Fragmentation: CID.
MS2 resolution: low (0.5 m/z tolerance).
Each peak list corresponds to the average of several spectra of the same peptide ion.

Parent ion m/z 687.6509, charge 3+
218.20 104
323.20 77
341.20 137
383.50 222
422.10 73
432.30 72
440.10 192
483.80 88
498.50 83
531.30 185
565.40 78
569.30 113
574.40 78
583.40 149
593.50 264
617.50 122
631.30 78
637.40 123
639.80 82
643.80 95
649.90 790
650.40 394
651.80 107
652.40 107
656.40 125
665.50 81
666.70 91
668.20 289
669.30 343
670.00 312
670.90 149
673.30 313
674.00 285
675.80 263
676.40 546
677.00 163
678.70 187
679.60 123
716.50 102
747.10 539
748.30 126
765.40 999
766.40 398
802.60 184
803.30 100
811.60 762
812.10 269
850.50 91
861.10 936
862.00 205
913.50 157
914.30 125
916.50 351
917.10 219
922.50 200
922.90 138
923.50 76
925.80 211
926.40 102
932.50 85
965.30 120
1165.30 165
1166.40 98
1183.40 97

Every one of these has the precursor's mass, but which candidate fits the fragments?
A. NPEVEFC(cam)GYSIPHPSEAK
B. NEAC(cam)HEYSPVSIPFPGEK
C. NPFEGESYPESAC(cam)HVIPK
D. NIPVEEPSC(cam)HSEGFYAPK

Selected: A, NPEVEFC(cam)GYSIPHPSEAK. b and y ions matched in the spectrum: 18 for A, 2 for B, 6 for C and 3 for D.

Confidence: near certain
Explained peaks: 218.20 (y2), 323.20 (b3-H2O), 341.20 (b3), 422.10 (b4-H2O), 440.10 (b4), 498.50 (y13^3+), 531.30 (y5), 569.30 (b5), 574.40 (y15^3+), 583.40 (b10-H2O^2+), 593.50 (y11^2+), 617.50 (y16^3+), 639.80 (b11-H2O^2+), 649.90 (y17^3+), 668.20 (y6), 673.30 (y12^2+), 747.10 (y13^2+), 765.40 (y7), 766.40 (y7 isotope), 811.60 (y14^2+), 861.10 (y15^2+), 913.50 (b16-H2O^2+), 922.50 (b16^2+), 925.80 (y16^2+), 1183.40 (b10)